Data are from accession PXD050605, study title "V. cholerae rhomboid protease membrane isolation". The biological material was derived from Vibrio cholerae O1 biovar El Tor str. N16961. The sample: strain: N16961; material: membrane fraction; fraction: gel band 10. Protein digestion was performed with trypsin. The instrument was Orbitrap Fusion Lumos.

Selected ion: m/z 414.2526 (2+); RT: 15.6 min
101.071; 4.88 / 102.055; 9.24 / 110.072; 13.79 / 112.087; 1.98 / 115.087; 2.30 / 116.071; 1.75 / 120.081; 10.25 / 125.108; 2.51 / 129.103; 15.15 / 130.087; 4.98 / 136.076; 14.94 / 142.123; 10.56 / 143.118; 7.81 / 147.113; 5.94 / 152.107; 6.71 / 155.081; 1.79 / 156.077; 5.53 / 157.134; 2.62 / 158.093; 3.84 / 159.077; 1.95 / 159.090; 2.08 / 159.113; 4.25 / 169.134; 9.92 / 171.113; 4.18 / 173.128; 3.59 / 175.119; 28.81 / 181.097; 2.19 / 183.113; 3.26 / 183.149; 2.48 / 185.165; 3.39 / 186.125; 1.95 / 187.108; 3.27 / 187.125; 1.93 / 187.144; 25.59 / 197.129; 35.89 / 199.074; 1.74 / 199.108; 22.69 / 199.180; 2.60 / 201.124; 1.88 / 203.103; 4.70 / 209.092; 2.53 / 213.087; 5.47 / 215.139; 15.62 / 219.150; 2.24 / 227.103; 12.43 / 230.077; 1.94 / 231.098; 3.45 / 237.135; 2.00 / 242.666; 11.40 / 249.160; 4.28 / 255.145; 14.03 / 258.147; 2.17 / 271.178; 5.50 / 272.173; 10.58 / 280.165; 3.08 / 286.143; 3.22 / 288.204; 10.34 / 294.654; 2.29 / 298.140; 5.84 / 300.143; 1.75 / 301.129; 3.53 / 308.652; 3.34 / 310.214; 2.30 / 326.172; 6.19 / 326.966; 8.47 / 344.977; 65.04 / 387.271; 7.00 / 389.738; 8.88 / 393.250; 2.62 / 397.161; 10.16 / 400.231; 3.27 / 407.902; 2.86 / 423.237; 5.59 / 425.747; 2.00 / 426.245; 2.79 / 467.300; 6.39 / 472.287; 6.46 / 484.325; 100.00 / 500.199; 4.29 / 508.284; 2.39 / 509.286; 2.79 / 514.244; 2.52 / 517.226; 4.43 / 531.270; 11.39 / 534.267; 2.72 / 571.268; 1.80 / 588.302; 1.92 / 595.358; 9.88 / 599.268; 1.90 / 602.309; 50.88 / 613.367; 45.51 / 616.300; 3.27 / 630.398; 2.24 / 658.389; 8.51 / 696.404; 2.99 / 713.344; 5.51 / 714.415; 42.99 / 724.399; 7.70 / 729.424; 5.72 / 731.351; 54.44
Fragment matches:
immonium E: 102.055
immonium R-NH3: 112.087
y1-NH3: 158.093
y1: 175.119
a2: 187.144
b2-H2O: 197.129
b2: 215.139
y4++: 242.666
y2-NH3: 271.178
y2: 288.204
int. PVI: 310.214
b3-H2O: 326.172
y3: 387.271
y4-NH3: 467.300
y4: 484.325
y5-H2O: 595.358
y5: 613.367
y6-H2O: 696.404
y6: 714.415
Top hit: LTEPVIR (prob. 99%)
Formula: C37H66N10O11 | Matched intensity: 40% | Bonds covered: 6 of 6 | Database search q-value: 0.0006 | Measured neutral mass: 826.491 Da